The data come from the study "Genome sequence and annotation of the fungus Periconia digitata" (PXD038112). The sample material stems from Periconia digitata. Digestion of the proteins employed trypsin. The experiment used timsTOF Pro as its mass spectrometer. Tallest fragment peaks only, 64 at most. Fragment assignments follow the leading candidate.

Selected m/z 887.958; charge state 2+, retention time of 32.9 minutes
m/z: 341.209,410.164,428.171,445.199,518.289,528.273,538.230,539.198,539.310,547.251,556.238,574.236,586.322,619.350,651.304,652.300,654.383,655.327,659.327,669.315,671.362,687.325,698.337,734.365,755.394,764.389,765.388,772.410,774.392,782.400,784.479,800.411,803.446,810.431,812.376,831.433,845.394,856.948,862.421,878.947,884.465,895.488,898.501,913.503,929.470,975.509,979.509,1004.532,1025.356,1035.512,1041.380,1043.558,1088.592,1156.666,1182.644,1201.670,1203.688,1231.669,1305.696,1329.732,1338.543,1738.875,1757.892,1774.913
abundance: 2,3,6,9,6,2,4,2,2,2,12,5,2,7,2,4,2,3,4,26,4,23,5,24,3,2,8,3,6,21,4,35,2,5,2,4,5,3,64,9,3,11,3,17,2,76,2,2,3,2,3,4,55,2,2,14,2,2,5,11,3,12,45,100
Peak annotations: y4 at 518.289, y5 at 619.350, y6 at 734.365, y7 at 862.421, y8 at 975.509, y9 at 1088.592, y10 at 1201.670, y11 at 1329.732, b5 at 574.236, b6 at 687.325, b7 at 800.411, b8 at 913.503, y7-NH3 at 845.394, b4-H2O at 428.171, b5-H2O at 556.238, b6-H2O at 669.315, b7-H2O at 782.400, b8-H2O at 895.488, precursor-H2O 2+ at 878.947, precursor at 1774.913, internal NTTQ at 445.199
Top hit: ENTTQLLIQDTETLR
Confidence: very strong
Lower-ranked matches: none
Calculated monoisotopic mass: 1773.9109 Da; Explained intensity: 75%; Backbone bonds with an ion: 8 of 14; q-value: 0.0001; From protein: Proline iminopeptidase (PDIGIT_LOCUS8606, A0A9W4XL23); Protein's organism: Periconia digitata; Neutral mass: 1773.901 Da; Order taken from the database: E1-T4, E12-R15